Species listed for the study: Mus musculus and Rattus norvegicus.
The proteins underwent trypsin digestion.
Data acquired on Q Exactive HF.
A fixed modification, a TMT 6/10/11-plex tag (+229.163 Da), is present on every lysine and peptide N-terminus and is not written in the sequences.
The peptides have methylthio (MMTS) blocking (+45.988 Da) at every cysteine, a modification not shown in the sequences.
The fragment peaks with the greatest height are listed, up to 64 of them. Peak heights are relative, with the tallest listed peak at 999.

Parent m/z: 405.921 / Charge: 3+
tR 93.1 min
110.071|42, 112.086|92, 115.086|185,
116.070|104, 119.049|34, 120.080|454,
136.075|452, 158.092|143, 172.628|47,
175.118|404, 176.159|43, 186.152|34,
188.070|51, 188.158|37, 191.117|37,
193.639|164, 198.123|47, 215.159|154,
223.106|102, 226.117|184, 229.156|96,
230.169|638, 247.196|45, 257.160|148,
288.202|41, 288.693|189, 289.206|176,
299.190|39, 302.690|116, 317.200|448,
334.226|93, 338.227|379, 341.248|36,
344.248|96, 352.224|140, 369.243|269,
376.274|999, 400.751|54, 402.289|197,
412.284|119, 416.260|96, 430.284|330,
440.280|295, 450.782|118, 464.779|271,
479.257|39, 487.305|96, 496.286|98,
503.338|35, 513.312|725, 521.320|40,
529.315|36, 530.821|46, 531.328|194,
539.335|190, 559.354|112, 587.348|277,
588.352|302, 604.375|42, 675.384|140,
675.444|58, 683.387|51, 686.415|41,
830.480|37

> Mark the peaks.
y(4) (513.312); whole tag (230.169); imm F (120.080); y(1) (175.118); b(2)-17 (440.280); b(3)-17 (587.348); b(6)^2 (464.779); b(1)^2 (193.639); y(4)^2 (257.160); y(1)-17 (158.092); b(4)^2 (352.224); b(3)^2 (302.690); y(4)-17 (496.286); y(3) (416.260); b(2)^2 (229.156); imm R-17 (112.086); b(5)^2 (400.751); b(3) (604.375); b(4)-17 (686.415); y(2) (288.202); b(7)^2 (521.320); y(7) (830.480)

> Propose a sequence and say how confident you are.
RAFVPQLR [high, 99%]

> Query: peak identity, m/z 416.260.
mz=416.260; ion=y(3); description=the last 3 residues (QLR), charge 1+

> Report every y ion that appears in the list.
y1, y2, y3, y4 and y7.

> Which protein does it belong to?
SWI/SNF-related matrix-associated actin-dependent regulator of chromatin subfamily A member 4 (Smarca4, Q3TKT4, Mus musculus), residues 842 to 849; number of other genes with the same peptide: 1.